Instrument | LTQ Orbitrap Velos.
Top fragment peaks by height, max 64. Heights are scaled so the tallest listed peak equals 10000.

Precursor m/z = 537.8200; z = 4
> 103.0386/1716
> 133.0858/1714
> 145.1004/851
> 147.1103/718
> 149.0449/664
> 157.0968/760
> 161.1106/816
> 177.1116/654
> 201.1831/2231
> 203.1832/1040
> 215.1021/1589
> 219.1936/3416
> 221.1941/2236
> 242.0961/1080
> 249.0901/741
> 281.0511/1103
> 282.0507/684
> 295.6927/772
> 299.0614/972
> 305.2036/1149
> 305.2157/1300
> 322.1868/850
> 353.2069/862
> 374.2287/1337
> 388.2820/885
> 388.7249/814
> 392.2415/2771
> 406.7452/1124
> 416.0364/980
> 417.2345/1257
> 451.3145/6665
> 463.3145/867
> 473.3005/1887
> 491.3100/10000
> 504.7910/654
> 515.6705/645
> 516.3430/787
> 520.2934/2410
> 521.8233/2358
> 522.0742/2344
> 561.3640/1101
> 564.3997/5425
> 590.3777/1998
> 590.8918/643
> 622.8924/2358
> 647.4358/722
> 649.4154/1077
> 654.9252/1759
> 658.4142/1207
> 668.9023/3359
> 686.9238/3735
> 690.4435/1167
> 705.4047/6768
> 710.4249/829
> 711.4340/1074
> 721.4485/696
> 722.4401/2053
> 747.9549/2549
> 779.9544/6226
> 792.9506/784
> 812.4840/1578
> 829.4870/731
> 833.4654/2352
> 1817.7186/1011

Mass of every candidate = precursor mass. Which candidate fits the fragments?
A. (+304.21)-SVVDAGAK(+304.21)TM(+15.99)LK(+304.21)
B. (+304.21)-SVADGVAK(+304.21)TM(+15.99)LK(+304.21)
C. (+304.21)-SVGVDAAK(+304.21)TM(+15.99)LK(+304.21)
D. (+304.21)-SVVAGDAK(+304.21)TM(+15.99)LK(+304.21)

Chosen: A ((+304.21)-SVVDAGAK(+304.21)TM(+15.99)LK(+304.21)).

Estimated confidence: 0.99
Peak labels: int VD at 215.1021 | int TM(+15.99) at 249.0901 | intact tag at 305.2157 | b1 at 392.2415 | y4^2+ at 406.7452 | y1 at 451.3145 | a2 at 463.3145 | b2-H2O at 473.3005 | b2 at 491.3100 | precursor-CH4SO^4+ at 521.8233 | precursor-CH4SO^4+ isotope at 522.0742 | int GAK(+304.21) at 561.3640 | y2 at 564.3997 | b3 at 590.3777 | y5-CH4SO^2+ at 590.8918 | y5^2+ at 622.8924 | y3-CH4SO at 647.4358 | y7-CH4SO^2+ at 654.9252 | y6^2+ at 658.4142 | b8^2+ at 668.9023 | y7^2+ at 686.9238 | y8-CH4SO^2+ at 690.4435 | b4 at 705.4047 | b9-H2O^2+ at 710.4249 | y3 at 711.4340 | y8^2+ at 722.4401 | y9-CH4SO^2+ at 747.9549 | y9^2+ at 779.9544 | b10^2+ at 792.9506 | y4 at 812.4840 | y10^2+ at 829.4870 | b6 at 833.4654